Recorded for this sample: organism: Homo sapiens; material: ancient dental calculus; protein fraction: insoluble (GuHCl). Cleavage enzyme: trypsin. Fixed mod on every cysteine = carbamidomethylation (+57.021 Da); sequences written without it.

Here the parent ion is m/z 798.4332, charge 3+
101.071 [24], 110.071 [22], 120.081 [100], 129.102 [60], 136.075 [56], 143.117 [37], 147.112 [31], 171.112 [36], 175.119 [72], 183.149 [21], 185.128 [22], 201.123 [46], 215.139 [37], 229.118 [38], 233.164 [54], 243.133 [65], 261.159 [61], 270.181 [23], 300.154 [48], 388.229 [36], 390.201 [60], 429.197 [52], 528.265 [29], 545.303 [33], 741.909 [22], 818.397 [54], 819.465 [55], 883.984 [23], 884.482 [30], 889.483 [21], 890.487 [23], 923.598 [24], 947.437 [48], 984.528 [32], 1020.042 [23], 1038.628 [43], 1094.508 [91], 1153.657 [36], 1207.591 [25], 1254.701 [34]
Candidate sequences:
* ADLEVVAVNDLTDN(deam)KTLAHLLK: about even, 45%
* ADIEVVAVNDLTDN(deam)KTLAHLLK: about even, 45%
The sequence fits with Ile and with Leu.
Interpreted peaks for the first candidate: H immonium at 110.071; y1-H2O at 129.102; y1 at 147.112; internal-VVA at 270.181; b3 at 300.154; b4 at 429.197; b5 at 528.265; y13++ at 741.909; y16++ at 883.984; y16++ isotope at 884.482; y8 at 923.598; y9 at 1038.628; y10 at 1153.657; y11 at 1254.701